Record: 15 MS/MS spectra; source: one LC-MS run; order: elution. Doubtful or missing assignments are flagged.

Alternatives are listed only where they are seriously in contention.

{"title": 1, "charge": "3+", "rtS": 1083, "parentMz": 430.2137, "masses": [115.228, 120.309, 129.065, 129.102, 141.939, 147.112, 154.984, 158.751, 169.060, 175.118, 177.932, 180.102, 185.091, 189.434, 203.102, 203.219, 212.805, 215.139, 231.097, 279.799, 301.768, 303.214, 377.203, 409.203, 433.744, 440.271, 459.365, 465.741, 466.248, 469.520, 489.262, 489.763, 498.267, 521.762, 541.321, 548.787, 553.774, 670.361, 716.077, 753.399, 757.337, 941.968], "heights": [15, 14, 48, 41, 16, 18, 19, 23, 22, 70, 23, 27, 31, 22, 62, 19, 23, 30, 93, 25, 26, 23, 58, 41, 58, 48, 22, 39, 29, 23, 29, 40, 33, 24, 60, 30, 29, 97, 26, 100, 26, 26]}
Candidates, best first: {"GATELM(ox)ETHKR": "near certain, 99%"}
Modifications: oxidation on M6 | Formula: C52H89N17O19S | Bond coverage: 8 of 10 | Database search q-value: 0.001
Fragment assignments: y6-CH4SO at 753.399; y5 at 670.361; y1 at 175.118; y4 at 541.321; y6-CH4SO(2+) at 377.203; y7-CH4SO(2+) at 433.744; y3 at 440.271; b2 at 129.065; y6(2+) at 409.203; y7(2+) at 465.741; y2 at 303.214

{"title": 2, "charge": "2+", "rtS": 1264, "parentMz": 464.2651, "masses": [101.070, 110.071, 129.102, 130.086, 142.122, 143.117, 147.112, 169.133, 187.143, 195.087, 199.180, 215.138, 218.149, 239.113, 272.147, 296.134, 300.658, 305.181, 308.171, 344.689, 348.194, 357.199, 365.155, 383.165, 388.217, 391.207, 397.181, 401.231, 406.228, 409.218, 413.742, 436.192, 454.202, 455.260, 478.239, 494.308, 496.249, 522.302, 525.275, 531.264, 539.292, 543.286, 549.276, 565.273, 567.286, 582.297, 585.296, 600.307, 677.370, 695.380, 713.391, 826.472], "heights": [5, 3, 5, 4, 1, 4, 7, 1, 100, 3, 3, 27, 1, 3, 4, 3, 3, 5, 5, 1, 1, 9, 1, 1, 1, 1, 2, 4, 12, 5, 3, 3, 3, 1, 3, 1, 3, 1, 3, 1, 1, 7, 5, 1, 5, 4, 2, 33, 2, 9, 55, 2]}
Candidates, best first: {"TLLGHTSAK": "near certain, 99%"}
Modifications: none | Formula: C40H70N12O13 | Bond coverage: 8 of 8 | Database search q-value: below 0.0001
Fragment assignments: a2 at 187.143; y7 at 713.391; y6 at 600.307; b2 at 215.138; y4 at 406.228; y7(2+) at 357.199; y7-H2O at 695.380; y5 at 543.286; y1 at 147.112; internal LGHT at 409.218; internal LGH at 308.171; y1-H2O at 129.102; y3 at 305.181; y6-H2O at 582.297; y1-NH3 at 130.086; y5(2+) at 272.147; internal GHT at 296.134; immonium H at 110.071; internal GH at 195.087; y6(2+) at 300.658; y5-H2O at 525.275; internal HT at 239.113; y8(2+) at 413.742; y8 at 826.472; internal HTSA at 397.181; y2 at 218.149; y4-H2O at 388.217; y7-H2O(2+) at 348.194; internal GHTS at 383.165; p-H2O(2+) at 455.260; a5 at 494.308; b5 at 522.302

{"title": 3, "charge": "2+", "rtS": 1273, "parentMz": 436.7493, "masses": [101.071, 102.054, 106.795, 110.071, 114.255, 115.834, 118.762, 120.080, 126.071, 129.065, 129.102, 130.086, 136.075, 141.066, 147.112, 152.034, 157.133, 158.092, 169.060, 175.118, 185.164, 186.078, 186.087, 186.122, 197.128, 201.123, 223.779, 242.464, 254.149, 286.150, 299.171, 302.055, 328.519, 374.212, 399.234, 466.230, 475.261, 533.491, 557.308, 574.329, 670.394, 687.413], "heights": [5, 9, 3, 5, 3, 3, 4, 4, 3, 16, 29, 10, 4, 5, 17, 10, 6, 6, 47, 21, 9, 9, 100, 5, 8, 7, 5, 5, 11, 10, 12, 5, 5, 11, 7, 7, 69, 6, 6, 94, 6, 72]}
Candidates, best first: {"GQIVTAQR": "near certain, 99%"}
Modifications: none | Formula: C36H65N13O12 | Bond coverage: 5 of 7 | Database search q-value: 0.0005
Fragment assignments: b2 at 186.087; y5 at 574.329; y6 at 687.413; y4 at 475.261; b2-NH3 at 169.060; y1 at 175.118; b3 at 299.171; y3 at 374.212; y2-NH3 at 286.150; y7-H2O(2+) at 399.234; internal VT at 201.123; y5-NH3 at 557.308; a2 at 158.092; immonium Q at 101.071

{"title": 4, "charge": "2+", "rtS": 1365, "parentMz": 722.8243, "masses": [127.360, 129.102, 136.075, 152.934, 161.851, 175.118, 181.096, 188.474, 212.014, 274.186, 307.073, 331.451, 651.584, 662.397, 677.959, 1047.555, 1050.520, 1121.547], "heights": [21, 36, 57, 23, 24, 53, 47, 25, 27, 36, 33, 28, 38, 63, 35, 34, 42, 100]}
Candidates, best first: {"YC(cam)ANNC(cam)PYKVR": "near certain, 99%"}
Modifications: carbamidomethylation on C2 and carbamidomethylation on C6 | Formula: C61H93N19O18S2 | Bond coverage: 5 of 10 | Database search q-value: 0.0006
Fragment assignments: y9 at 1121.547; y5 at 662.397; immonium Y at 136.075; y1 at 175.118; y8 at 1050.520; y2 at 274.186

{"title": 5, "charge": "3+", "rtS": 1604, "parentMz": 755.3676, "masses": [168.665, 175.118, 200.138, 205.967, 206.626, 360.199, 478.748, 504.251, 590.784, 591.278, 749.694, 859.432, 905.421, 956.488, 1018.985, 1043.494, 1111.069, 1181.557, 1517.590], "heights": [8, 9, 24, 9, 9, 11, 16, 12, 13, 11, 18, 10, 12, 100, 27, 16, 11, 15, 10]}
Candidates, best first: {"QVNLADRMDHQPNQLSGGQR": "very likely, 90%"}
Modifications: none | Formula: C91H150N34O32S | Bond coverage: 9 of 19 | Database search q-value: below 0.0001
Fragment assignments: y9 at 956.488; y18(2+) at 1018.985; a2 at 200.138; p-NH3(3+) at 749.694; y9(2+) at 478.748; b9 at 1043.494; b10(2+) at 590.784; y16(2+) at 905.421; y5 at 504.251; y3 at 360.199; y8 at 859.432; y1 at 175.118

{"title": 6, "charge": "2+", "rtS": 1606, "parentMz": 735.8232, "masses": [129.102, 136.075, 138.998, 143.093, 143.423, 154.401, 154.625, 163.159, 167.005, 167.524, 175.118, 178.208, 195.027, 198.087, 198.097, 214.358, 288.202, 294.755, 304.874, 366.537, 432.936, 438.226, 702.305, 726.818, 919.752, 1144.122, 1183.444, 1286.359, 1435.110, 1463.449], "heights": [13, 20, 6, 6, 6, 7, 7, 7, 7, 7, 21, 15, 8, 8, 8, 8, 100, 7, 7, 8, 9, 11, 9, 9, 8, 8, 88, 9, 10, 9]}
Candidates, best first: {"GM(ox)YEDRWGGDIR": "toss-up, 60%"}
Fragment assignments: y2 at 288.202; b10 at 1183.444; y1 at 175.118; immonium Y at 136.075; p-H2O(2+) at 726.818

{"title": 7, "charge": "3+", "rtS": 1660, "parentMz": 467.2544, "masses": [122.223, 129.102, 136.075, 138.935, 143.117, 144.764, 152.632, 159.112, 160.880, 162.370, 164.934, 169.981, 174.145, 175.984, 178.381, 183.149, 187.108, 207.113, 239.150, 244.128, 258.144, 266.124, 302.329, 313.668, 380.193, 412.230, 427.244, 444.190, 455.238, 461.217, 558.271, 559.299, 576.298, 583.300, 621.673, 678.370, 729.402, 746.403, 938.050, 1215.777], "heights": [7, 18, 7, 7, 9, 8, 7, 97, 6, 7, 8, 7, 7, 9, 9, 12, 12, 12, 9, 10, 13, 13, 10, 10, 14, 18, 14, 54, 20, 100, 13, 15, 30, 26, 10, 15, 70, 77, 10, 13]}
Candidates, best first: {"KAM(ox)NPLGLFHQK": "very likely, 90%"}
Modifications: oxidation on M3 | Formula: C63H102N18O16S | Bond coverage: 5 of 11 | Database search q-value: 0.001
Fragment assignments: b4 at 461.217; y6 at 729.402; b4-NH3 at 444.190; internal GLFH at 455.238; y3 at 412.230; y1-H2O at 129.102; y4 at 559.299; y2-NH3 at 258.144; b5 at 558.271

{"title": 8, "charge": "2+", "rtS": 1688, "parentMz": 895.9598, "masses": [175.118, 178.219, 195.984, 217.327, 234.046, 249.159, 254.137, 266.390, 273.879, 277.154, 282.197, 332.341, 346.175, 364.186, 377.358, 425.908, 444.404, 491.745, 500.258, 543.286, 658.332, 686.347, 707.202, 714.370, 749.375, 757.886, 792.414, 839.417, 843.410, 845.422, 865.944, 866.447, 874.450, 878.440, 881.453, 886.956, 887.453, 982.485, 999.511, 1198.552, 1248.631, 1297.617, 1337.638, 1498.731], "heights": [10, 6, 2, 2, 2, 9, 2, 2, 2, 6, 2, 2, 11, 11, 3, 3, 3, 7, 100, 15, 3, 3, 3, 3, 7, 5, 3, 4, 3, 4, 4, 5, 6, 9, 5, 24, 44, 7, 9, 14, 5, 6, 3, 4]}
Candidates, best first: {"IYSIVTDHYRPSPSR": "very likely, 90%"}
Modifications: none | Formula: C80H123N23O24 | Bond coverage: 6 of 14 | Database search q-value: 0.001
Fragment assignments: y8(2+) at 500.258; p-NH3(2+) at 887.453; p-H2O(2+) at 886.956; y5 at 543.286; y10-NH3 at 1198.552; b3 at 364.186; b3-H2O at 346.175; y1 at 175.118; y8 at 999.511; a2 at 249.159; y8-NH3(2+) at 491.745; y13-NH3(2+) at 749.375; y8-NH3 at 982.485; b2 at 277.154; y11-NH3 at 1297.617; b10 at 1248.631; y13(2+) at 757.886; y7-NH3 at 845.422; y14(2+) at 839.417; b7 at 792.414; y12(2+) at 714.370

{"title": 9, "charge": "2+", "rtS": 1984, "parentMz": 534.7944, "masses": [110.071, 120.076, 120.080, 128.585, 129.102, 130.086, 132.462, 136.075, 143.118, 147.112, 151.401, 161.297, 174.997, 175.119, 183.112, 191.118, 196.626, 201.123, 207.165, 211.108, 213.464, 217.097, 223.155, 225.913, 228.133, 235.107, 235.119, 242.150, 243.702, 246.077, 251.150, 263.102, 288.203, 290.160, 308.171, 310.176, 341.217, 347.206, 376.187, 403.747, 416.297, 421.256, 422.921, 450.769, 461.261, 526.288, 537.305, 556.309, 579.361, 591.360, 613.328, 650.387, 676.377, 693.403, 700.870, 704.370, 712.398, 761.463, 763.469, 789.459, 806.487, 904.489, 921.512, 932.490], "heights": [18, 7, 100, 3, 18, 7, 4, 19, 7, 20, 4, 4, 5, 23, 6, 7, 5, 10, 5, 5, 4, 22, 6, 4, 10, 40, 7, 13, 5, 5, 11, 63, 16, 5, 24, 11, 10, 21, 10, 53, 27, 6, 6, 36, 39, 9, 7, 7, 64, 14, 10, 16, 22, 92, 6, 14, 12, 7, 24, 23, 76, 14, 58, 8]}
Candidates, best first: {"FDLNYKLR": "near certain, 99%"}
Modifications: none | Formula: C50H77N13O13 | Bond coverage: 7 of 7 | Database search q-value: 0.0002
Fragment assignments: immonium F at 120.080; y5 at 693.403; y6 at 806.487; y4 at 579.361; b2 at 263.102; y7 at 921.512; y6(2+) at 403.747; a2 at 235.107; y7(2+) at 461.261; y3 at 416.297; y6-NH3 at 789.459; y1 at 175.119; y5-NH3 at 676.377; y5(2+) at 347.206; immonium Y at 136.075; y2 at 288.203; y7-NH3 at 904.489; internal LN at 228.133; b3 at 376.187
Apparently also in the isolation window: GALLVGPPGTGK/2 at m/z 533.81, with y1 at 147.112; b3 at 242.150; y6 at 556.309; y7 at 613.328; y8 at 712.398

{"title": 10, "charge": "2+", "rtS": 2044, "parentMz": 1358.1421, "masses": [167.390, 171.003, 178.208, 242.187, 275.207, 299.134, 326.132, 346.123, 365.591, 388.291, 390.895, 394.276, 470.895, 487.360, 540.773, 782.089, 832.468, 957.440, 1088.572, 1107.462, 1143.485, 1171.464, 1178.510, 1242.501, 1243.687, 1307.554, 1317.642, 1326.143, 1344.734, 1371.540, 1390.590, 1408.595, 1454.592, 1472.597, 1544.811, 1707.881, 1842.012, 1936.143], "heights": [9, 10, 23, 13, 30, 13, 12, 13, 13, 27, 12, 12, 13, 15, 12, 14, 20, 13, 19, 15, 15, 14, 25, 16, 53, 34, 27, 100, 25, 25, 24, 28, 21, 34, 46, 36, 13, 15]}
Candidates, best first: {"ATSTM(ox)EFSHYAETPSNISEEVIKK": "very likely, 90%"}
Modifications: oxidation on M5 | Formula: C117H183N29O43S | Bond coverage: 9 of 23 | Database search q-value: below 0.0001
Fragment assignments: p-CH4SO(2+) at 1326.143; y11 at 1243.687; y14 at 1544.811; y15 at 1707.881; b12-CH4SO at 1307.554; b13 at 1472.597; y2 at 275.207; b13-CH4SO at 1408.595; y3 at 388.291; y12 at 1344.734; b11-CH4SO at 1178.510; b12 at 1371.540; b13-H2O at 1454.592; y7 at 832.468; b11 at 1242.501; y4 at 487.360; b10 at 1171.464; internal PSN at 299.134; internal SEE at 346.123; internal IK at 242.187

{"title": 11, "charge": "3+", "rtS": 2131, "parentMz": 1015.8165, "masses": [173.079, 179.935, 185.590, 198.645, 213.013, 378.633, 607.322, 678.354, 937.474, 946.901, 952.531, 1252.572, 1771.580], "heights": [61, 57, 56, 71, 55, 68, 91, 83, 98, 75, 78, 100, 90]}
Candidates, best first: {"ADGSTFTYPKSKSYFIADESTAAGQQFK": "toss-up, 60%"}
Fragment assignments: y12 at 1252.572; y9 at 937.474; y5 at 607.322; y6 at 678.354

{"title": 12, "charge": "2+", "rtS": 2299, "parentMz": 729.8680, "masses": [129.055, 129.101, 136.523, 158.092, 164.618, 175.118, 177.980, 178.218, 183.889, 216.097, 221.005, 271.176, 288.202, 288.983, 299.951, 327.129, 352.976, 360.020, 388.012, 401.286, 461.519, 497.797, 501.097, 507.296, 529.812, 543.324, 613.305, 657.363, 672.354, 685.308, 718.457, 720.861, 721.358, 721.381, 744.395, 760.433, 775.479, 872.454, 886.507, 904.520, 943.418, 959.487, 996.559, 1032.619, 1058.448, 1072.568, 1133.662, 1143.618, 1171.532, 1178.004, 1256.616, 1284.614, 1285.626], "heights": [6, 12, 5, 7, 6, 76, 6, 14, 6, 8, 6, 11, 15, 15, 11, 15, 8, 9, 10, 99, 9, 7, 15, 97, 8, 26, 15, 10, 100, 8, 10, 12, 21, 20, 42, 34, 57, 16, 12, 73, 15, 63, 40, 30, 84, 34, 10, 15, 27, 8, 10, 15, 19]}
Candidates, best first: {"DSNEPRPFDILR": "near certain, 99%"}
Modifications: none | Formula: C63H99N19O21 | Bond coverage: 7 of 11 | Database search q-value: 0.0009
Fragment assignments: y11(2+) at 672.354; y3 at 401.286; y8(2+) at 507.296; b9 at 1058.448; y1 at 175.118; y8-NH3 at 996.559; y6 at 760.433; b10 at 1171.532; p-NH3(2+) at 721.358; b11+i at 1285.626; internal PRPFD at 613.305; b8 at 943.418; y2 at 288.202; b11 at 1284.614; p-H2O(2+) at 720.861; y2-NH3 at 271.176; a11 at 1256.616; y1-NH3 at 158.092

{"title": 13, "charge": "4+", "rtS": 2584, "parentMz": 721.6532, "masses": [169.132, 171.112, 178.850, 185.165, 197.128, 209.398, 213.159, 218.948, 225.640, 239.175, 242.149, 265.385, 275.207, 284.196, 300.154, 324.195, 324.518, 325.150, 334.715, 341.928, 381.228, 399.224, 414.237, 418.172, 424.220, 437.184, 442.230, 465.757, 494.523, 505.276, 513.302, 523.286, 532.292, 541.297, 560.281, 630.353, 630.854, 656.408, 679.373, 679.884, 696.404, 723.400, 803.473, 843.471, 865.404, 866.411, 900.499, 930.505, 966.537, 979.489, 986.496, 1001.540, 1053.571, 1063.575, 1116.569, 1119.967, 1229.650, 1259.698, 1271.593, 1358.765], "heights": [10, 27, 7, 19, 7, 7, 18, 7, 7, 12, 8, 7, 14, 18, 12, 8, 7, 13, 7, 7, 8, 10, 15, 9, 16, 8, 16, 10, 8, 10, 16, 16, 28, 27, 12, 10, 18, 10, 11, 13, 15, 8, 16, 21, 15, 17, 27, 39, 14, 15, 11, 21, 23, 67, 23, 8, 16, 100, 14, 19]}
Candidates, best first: {"VAIIGNQFIQPGSTVVPVPYVADKDKK": "very likely, 90%"}
Modifications: none | Formula: C133H215N33O38 | Bond coverage: 9 of 26 | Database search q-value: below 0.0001
Fragment assignments: y11 at 1259.698; y9 at 1063.575; y9(2+) at 532.292; b2 at 171.112; internal PGSTVV at 541.297; y17(2+) at 900.499; b8 at 843.471; y12 at 1358.765; b3 at 284.196; internal PGSTV at 442.230; y9-H2O(2+) at 523.286; b7 at 696.404; internal VADK at 414.237; y2 at 275.207; y12(2+) at 679.884; b7-NH3 at 679.373; internal VP-CO at 169.132; y11(2+) at 630.353; internal IQ at 242.149; internal VP at 197.128
Apparently also in the isolation window: VLIDAPC(cam)SGLGVLK/2 at m/z 721.41, with b2 at 213.159; y9 at 930.505; y10 at 1001.540; y11 at 1116.569; y12 at 1229.650

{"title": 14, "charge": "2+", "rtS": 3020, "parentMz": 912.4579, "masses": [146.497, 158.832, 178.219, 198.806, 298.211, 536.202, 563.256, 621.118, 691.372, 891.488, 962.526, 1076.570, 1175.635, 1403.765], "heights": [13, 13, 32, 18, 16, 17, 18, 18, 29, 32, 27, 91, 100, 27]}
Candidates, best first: {"GSFEDIVNASINTTLSR": "very likely, 90%"}
Modifications: none | Formula: C77H126N22O29 | Bond coverage: 6 of 16 | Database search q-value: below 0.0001
Fragment assignments: y11 at 1175.635; y10 at 1076.570; y8 at 891.488; y6 at 691.372; y9 at 962.526; b5 at 536.202

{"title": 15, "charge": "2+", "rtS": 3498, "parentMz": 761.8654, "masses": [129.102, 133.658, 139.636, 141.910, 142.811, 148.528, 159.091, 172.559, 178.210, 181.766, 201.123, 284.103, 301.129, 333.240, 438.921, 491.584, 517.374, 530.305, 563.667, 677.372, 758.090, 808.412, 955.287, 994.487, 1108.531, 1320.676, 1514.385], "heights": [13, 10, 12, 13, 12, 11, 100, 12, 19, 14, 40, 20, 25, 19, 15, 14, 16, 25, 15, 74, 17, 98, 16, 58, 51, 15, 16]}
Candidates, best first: {"DIWNWMFAGVQR": "very likely, 90%"}
Modifications: none | Formula: C71H99N19O17S | Bond coverage: 5 of 11 | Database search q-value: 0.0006
Fragment assignments: immonium W at 159.091; y7 at 808.412; y6 at 677.372; y8 at 994.487; y9 at 1108.531; a2 at 201.123; internal WN at 301.129; y5 at 530.305

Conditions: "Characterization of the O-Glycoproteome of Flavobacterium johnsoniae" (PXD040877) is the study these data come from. Organism: Flavobacterium johnsoniae UW101. Experimental condition: strain: UW101; extract: SDS-PAGE gel bands, trypsin digest. Enzyme used for proteolysis: trypsin. Data acquired on Orbitrap Fusion Lumos.